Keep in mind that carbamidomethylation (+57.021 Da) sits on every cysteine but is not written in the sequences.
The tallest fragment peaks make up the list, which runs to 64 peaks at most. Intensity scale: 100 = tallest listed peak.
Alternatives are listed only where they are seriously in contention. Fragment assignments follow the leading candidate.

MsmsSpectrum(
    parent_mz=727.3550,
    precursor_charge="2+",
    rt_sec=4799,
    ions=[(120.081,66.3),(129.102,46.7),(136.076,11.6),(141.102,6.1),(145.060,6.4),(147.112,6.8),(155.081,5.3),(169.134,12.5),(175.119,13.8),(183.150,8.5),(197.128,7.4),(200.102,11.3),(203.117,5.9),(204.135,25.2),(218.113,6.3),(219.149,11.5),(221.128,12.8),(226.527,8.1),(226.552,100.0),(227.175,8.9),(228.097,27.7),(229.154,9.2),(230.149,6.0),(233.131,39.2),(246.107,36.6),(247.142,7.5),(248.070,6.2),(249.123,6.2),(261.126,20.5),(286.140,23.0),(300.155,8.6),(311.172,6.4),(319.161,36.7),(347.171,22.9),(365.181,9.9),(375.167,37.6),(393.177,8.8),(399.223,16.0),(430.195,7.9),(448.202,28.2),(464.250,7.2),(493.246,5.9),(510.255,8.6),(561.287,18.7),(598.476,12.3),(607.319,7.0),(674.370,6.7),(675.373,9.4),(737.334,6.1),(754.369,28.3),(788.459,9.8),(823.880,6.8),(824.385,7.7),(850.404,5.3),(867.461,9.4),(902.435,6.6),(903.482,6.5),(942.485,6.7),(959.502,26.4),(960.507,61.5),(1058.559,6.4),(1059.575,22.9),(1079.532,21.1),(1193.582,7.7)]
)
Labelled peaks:
510.255	y4
754.369	y6
867.461	y7
1079.532	y9
1193.582	y10
261.126	b2
375.167	b3
197.128	b2-CH4SO
311.172	b3-CH4SO
233.131	a2
347.171	a3
607.319	internal-PFSFK
120.081	imm(F)
Plausible peptides:
* M(+15.99)INPDIPFSFKE (55%)

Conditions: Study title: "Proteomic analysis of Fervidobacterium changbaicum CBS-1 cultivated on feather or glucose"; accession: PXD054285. Organism: Fervidobacterium changbaicum. Sample details: strain: CBS-1; genome: CP026721. Protease for the digest: trypsin. Spectrometer: Orbitrap Exploris 480.